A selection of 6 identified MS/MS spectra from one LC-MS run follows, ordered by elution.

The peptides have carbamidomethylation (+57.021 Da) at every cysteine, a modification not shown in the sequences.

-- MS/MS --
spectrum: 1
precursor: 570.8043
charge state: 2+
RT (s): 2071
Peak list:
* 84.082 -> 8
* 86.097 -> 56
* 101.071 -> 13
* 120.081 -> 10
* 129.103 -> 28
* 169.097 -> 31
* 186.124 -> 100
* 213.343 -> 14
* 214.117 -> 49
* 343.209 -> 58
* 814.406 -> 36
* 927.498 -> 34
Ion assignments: 86.10 (L/I immonium), 169.10 (int. PA), 186.12 (a2), 214.12 (b2), 343.21 (y3), 814.41 (y8), 927.50 (y9)
ID: NVIAADVDPAR, 0.90
PTMs: none
Order not shown by the fragments: N1-V2, A4-D8, P9-R11

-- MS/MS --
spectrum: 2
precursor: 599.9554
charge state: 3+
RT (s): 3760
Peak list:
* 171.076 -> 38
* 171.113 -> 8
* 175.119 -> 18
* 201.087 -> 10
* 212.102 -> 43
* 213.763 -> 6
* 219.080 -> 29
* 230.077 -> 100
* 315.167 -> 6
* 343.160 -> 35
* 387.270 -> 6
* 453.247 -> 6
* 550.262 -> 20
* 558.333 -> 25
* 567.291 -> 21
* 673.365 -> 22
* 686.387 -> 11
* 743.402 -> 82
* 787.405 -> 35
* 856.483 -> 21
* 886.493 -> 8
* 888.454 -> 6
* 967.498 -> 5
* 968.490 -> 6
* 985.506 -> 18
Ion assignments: 175.12 (y1), 219.08 (a2), 387.27 (y3), 453.25 (int. PNLGA), 558.33 (y5), 567.29 (int. PNLGAN), 673.37 (y6), 787.41 (y7), 888.45 (y8), 967.50 (y9-H2O), 985.51 (y9)
ID: DMPNLGANPTNDGNLVR, 0.90
PTMs: none
Order not shown by the fragments: D1-N8, G13-N14, L15-V16

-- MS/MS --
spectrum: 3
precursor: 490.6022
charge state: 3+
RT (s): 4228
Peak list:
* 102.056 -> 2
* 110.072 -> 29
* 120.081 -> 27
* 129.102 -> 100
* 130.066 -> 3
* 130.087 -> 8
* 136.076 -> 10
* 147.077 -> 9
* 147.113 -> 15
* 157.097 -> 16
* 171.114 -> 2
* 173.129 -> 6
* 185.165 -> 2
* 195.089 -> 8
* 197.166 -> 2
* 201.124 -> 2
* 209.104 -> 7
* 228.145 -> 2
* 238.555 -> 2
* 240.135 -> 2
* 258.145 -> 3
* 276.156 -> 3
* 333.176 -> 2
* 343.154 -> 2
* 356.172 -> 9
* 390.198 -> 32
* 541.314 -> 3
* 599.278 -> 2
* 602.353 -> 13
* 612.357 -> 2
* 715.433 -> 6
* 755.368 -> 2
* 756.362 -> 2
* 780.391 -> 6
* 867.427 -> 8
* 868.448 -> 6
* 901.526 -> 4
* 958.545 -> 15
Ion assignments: 102.06 (E immonium), 110.07 (H immonium), 120.08 (F immonium), 129.10 (a2), 130.07 (y2-NH3^2+), 130.09 (y1-NH3), 147.11 (y1), 157.10 (b2), 195.09 (int. HG), 209.10 (int. AH), 258.15 (y2-H2O), 276.16 (y2), 333.18 (y3), 356.17 (int. FAH), 390.20 (y4), 602.35 (y6), 715.43 (y7), 755.37 (b7), 868.45 (b8), 901.53 (y8), 958.55 (y9)
ID: GVFAHGWLLVGGEK, 0.99
PTMs: none
Order not shown by the fragments: G1-V2, F3-H5, L9-V10

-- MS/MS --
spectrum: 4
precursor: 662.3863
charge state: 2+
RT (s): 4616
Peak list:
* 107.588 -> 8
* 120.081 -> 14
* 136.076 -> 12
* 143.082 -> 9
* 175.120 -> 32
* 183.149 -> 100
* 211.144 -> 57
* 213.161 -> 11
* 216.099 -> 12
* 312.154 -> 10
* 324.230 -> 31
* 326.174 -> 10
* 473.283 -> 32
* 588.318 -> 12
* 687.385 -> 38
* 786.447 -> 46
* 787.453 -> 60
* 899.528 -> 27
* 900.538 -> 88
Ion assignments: 175.12 (y1), 312.15 (b3), 324.23 (int. PIL), 326.17 (int. DPI), 473.28 (y4), 588.32 (y5), 687.39 (y6), 786.45 (y7), 899.53 (y8)
ID: VDPILVVDAVQR, 0.99
PTMs: none
Order not shown by the fragments: V1-P3, A9-Q11

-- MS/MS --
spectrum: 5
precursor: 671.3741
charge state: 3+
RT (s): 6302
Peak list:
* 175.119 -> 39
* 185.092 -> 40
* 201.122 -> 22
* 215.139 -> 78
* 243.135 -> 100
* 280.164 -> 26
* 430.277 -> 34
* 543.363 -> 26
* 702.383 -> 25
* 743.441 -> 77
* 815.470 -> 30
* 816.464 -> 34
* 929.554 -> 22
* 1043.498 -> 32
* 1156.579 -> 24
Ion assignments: 175.12 (y1), 215.14 (a2), 243.14 (b2), 430.28 (y4), 543.36 (y5), 743.44 (y7), 1043.50 (b9), 1156.58 (b10)
ID: IELESERDALLAEIAALR, 0.90
PTMs: none
Order not shown by the fragments: I1-E2, L3-A9, A12-E13, A15-L17

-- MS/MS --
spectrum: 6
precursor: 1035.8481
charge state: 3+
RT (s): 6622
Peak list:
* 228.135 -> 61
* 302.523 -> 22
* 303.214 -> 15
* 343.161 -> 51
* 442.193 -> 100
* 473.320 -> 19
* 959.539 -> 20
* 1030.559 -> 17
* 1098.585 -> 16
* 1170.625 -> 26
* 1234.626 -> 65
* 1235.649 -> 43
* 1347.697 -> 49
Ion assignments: 228.14 (b3), 303.21 (y2), 343.16 (b4), 442.19 (int. PTGAD), 473.32 (y4), 959.54 (y9), 1030.56 (y10), 1170.63 (y12-CH4SO), 1234.63 (y12), 1347.70 (y13)
ID: GVADPTGADPLVEYEMLLGM[+15.9949]ATGQAEAVRK, 0.90
PTMs: oxidation on M20
Order not shown by the fragments: G1-A3, P5-L17, G19-M20, T22-E26, A27-V28, R29-K30

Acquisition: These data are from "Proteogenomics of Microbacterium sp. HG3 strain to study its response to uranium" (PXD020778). Derived from Microbacterium sp. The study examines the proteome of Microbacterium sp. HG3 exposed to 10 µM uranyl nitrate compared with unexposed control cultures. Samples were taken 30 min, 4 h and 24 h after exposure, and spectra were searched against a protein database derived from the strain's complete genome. Enzyme: trypsin. The instrument used was Q Exactive HF.